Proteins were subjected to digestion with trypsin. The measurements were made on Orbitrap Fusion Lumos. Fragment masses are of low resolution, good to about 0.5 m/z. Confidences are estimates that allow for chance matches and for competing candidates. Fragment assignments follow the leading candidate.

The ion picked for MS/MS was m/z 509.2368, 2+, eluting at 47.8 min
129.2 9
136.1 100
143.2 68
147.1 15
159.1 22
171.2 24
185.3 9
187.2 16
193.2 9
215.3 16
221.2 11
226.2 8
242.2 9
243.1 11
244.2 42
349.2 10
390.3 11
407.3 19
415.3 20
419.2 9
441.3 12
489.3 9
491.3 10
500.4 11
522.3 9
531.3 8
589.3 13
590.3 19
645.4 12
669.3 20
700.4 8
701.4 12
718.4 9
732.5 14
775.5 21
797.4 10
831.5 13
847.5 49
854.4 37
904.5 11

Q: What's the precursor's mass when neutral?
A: 1016.459 Da, the result of (m/z minus 1.00728) times 2.

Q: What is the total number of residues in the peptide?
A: 8 residues in total.

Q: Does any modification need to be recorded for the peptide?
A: Nope.

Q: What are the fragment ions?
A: y1 (147.1), y2 (244.2), y3 (407.3), y4 (522.3), y5 (669.3), y6 (797.4), y7 (854.4), b2 (221.2), b3 (349.2), y1-H2O (129.2), y2-H2O (226.2), a2 (193.2), parent-H2O++ (500.4)

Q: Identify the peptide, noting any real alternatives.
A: YGQFDYPK
Confidence in the match: 99%

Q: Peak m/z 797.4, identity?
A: Identity of m/z 797.4: y6 - the last 6 residues (QFDYPK), charge 1+.

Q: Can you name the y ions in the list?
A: y1, y2, y3, y4, y5, y6 and y7.